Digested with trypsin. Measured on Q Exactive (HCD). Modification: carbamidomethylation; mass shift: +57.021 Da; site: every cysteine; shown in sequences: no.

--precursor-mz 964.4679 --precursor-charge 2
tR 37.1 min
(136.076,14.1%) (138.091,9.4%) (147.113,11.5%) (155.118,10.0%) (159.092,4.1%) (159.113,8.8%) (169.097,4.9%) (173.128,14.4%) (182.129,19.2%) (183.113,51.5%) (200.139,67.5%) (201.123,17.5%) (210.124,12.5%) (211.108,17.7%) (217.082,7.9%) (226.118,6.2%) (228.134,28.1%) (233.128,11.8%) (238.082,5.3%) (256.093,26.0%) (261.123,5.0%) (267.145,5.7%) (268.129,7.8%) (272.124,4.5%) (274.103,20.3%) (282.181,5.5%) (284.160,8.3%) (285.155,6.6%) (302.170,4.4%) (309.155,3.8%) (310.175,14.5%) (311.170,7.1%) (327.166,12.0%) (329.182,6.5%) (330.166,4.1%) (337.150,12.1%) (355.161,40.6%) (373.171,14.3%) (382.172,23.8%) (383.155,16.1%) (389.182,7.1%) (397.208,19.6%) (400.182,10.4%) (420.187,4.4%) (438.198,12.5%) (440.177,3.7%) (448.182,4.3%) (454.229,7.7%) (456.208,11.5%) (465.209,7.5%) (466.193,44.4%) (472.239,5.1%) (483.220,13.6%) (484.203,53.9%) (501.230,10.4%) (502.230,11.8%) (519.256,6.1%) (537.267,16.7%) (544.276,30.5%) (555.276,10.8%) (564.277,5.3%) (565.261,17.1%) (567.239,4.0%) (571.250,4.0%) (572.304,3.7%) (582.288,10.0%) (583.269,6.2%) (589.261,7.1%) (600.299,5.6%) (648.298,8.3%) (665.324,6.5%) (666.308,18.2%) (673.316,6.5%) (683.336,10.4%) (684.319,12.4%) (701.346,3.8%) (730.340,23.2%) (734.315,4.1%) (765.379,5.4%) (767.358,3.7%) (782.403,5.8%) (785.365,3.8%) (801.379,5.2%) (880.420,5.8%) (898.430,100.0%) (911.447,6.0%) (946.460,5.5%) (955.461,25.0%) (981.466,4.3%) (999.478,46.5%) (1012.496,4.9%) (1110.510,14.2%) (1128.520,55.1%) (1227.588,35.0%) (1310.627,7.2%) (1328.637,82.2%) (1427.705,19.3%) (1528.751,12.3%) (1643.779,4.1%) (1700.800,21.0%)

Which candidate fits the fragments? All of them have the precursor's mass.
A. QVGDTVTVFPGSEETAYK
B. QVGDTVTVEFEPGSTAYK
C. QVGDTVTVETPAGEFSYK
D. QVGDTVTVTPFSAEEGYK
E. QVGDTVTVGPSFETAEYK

Chosen: C (QVGDTVTVETPAGEFSYK). Matched b and y ion counts: 16 for A, 16 for B, 22 for C, 15 for D and 15 for E.

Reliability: 0.99
Ion assignments:
| m/z | ion |
|---|---|
| 898.430 | y8 |
| 1328.637 | y12 |
| 200.139 | a2 |
| 1128.520 | y10 |
| 484.203 | b5-17 |
| 183.113 | TV-18 internal |
| 999.478 | y9 |
| 355.161 | PAGE internal |
| 1227.588 | y11 |
| 544.276 | y4 |
| 228.134 | b2 |
| 256.093 | GDT-18 internal |
| 955.461 | parent-18^2 |
| 382.172 | b4-18 |
| 730.340 | y6 |
| 1700.800 | y16 |
| 274.103 | GDT internal |
| 397.208 | y3 |
| 1427.705 | y13 |
| 211.108 | b2-17 |
| 201.123 | TV internal |
| 383.155 | b4-17 |
| 310.175 | y2 |
| 173.128 | TV-28 internal |
| 373.171 | VGDT internal |
| 136.076 | immonium Y |
| 483.220 | b5-18 |
| 210.124 | b2-18 |
| 684.319 | b7-17 |
| 1528.751 | y14 |
| 327.166 | TPAG internal |
| 502.230 | PAGEF internal |
| 147.113 | y1 |
| 683.336 | b7-18 |
| 501.230 | b5 |
| 400.182 | b4 |
| 582.288 | b6-18 |
| 284.160 | TVT-18 internal |
| 217.082 | DT internal |
| 268.129 | b3-17 |
| 1310.627 | y12-18 |
| 589.261 | PAGEFS internal |
| 285.155 | b3 |
| 673.316 | y5 |
| 226.118 | PAG internal |
| 583.269 | b6-17 |
| 911.447 | b9-18 |
| 880.420 | y8-18 |
| 782.403 | b8-18 |
| 267.145 | b3-18 |
| 600.299 | b6 |
| 801.379 | y7 |
| 169.097 | PA internal |
| 1012.496 | b10-18 |
| 272.124 | VGD internal |
| 302.170 | TVT internal |
| 981.466 | y9-18 |
| 1643.779 | y15 |
| 330.166 | TVE internal |
| 701.346 | b7 |
| 572.304 | a6 |